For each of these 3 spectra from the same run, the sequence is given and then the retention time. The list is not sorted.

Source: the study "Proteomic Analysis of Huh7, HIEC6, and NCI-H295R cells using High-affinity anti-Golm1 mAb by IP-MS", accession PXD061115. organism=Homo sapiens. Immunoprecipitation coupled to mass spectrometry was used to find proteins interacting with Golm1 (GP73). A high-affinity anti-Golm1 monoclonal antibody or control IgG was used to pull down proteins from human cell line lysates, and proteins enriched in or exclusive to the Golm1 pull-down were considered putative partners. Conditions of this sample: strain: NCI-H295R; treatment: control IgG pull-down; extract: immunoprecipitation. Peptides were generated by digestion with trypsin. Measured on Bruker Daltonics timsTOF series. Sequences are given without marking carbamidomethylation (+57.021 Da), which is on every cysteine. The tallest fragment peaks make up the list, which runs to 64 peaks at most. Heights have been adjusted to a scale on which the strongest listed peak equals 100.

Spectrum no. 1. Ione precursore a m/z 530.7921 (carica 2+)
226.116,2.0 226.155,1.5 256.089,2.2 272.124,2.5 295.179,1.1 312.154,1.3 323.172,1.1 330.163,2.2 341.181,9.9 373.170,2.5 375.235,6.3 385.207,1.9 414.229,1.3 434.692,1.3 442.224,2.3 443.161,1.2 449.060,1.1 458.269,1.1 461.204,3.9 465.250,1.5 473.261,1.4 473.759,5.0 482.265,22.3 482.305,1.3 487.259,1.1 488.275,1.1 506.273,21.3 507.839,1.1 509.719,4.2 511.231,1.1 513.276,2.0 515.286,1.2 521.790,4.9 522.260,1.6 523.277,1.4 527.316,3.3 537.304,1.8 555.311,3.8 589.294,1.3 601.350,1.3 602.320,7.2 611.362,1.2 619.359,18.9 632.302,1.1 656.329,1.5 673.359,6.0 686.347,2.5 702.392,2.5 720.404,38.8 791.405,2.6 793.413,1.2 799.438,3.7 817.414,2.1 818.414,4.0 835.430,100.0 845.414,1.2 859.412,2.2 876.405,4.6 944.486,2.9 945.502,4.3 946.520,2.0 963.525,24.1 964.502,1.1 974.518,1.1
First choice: PKDTLMISR (0.99)
Explained peaks: 226.155 [b2], 312.154 [DTL-H2O internal], 323.172 [b3-H2O], 330.163 [DTL internal], 341.181 [b3], 375.235 [y3], 442.224 [b4], 461.204 [DTLM internal], 473.261 [y8-H2O++], 473.759 [y8-NH3++], 482.265 [y8++], 506.273 [y4], 521.790 [precursor-H2O++], 527.316 [a5], 537.304 [b5-H2O], 555.311 [b5], 601.350 [y5-H2O], 619.359 [y5], 686.347 [b6], 702.392 [y6-H2O], 720.404 [y6], 799.438 [b7], 817.414 [y7-H2O], 818.414 [y7-NH3], 835.430 [y7], 945.502 [y8-H2O], 963.525 [y8]
tR = 14.6 min

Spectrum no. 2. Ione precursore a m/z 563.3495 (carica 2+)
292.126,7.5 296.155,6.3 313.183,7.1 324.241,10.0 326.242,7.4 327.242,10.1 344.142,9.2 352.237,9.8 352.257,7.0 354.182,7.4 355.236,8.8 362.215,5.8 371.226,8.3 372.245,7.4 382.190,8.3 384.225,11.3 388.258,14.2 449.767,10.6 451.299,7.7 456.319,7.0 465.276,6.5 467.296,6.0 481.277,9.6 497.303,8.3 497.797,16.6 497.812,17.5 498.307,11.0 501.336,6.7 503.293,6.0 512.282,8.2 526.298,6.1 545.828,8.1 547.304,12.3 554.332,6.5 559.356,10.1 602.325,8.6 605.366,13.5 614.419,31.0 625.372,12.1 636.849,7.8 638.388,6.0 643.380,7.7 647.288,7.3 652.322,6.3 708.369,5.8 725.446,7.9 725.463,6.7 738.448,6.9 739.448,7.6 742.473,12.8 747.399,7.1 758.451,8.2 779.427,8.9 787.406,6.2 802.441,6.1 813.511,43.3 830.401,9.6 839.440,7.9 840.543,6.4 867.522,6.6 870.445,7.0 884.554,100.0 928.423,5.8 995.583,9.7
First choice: IQAAQLLQLK (0.99)
Explained peaks: 296.155 [b3-NH3], 313.183 [b3], 371.226 [y3-NH3], 384.225 [b4], 388.258 [y3], 498.307 [y9-NH3++], 501.336 [y4], 512.282 [b5], 614.419 [y5], 625.372 [b6], 725.463 [y6-NH3], 738.448 [b7], 742.473 [y6], 813.511 [y7], 867.522 [y8-NH3], 884.554 [y8], 995.583 [y9-NH3]
tR = 23.7 min

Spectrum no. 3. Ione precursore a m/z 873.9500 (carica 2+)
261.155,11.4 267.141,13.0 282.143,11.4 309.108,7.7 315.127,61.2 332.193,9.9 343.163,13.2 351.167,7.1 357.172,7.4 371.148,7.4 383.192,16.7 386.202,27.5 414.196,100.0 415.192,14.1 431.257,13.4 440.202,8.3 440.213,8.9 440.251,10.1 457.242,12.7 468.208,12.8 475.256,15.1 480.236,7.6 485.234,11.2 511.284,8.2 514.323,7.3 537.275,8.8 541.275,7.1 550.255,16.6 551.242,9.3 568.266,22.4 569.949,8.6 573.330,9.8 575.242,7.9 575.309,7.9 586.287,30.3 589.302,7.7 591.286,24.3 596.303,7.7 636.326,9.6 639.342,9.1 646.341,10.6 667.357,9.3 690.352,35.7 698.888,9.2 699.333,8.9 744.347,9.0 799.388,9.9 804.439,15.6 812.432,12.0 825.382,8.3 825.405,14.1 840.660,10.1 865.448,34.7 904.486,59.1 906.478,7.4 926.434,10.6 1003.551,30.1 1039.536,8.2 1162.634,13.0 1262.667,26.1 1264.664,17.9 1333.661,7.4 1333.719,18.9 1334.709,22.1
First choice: ADQVATGTVTIVCVANK (0.99)
Explained peaks: 261.155 [y2], 315.127 [b3], 332.193 [y3], 386.202 [a4], 414.196 [b4], 431.257 [y4], 468.208 [b5-NH3], 485.234 [b5], 568.266 [b6-H2O], 586.287 [b6], 591.286 [y5], 667.357 [y13++], 690.352 [y6], 744.347 [b8], 825.405 [b9-H2O], 865.448 [precursor-NH3++], 904.486 [y8], 1003.551 [y9], 1039.536 [b11-H2O], 1262.667 [y12], 1333.719 [y13]
tR = 21.3 min